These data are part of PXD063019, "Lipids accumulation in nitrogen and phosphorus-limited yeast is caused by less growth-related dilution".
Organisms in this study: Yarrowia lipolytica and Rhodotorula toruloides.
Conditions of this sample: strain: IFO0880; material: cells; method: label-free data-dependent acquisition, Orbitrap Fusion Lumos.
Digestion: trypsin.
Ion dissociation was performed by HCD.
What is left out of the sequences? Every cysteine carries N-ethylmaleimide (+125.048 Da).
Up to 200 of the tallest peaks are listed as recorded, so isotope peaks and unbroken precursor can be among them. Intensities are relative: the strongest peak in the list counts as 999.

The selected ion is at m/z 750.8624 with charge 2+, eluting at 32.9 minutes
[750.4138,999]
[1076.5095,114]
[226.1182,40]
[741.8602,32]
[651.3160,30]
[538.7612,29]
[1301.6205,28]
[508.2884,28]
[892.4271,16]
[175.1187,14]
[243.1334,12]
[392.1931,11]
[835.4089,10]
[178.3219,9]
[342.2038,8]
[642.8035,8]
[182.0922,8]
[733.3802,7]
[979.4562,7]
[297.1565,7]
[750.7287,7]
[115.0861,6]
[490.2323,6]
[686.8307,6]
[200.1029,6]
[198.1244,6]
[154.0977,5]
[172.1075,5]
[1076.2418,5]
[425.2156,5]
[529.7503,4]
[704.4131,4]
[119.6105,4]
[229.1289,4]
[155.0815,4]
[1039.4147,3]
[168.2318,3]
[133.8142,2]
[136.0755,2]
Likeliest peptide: QAPQPSGPFTGSGNR - 99%
Elemental formula: C63H97N21O22
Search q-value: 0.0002
Observed mass: 1499.710 Da
Residues the ladder does not order: P8-T10, G11-N14
Peak assignments:
155.08,internal GP
172.11,a2
175.12,y1
182.09,b2-H2O
198.12,internal PQ-CO
200.10,b2
226.12,internal PQ
297.16,b3
425.22,b4
490.23,y5
529.75,y11-H2O++
538.76,y11++
642.80,y13-NH3++
651.32,y13++
686.83,y14++
741.86,parent-H2O++
835.41,y8
892.43,y9
979.46,y10
1076.51,y11
1301.62,y13